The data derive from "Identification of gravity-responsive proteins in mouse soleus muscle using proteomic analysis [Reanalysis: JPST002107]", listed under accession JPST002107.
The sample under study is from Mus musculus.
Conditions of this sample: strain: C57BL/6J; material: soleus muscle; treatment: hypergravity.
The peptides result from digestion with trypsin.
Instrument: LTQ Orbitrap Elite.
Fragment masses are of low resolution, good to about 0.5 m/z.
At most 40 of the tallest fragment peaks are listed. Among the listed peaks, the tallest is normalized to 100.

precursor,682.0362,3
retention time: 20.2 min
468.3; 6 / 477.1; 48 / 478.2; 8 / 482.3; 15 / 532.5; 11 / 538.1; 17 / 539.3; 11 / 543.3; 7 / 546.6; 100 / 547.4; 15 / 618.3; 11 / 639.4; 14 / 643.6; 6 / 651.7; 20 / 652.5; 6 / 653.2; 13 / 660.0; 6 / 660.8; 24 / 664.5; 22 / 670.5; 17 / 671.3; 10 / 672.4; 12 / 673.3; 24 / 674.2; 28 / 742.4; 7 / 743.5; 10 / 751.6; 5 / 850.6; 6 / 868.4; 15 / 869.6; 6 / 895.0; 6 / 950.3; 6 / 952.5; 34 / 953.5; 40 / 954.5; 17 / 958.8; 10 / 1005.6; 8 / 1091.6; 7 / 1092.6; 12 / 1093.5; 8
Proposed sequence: KKGQHAAEIQPLAQ(+0.98)SHATK
Probability: 45%
Alternatives: KKGQHAAEIQ(+0.98)PLAQSHATK, 35%; none of these, 20%
Positional isomers that this scan does not fully resolve.
Fragment annotation (first sequence):
b10(2+) 546.6
y9(2+) 477.1
y9 953.5
b12(2+) 651.7
y9 isotope 954.5
b9(2+) 482.3
y6 672.4
y10-H2O(2+) 532.5
y7 743.5
y18(2+) 958.8
b10 1091.6
y5 543.3
b14-H2O(2+) 742.4
b8 850.6
y9-H2O(2+) 468.3
b14(2+) 751.6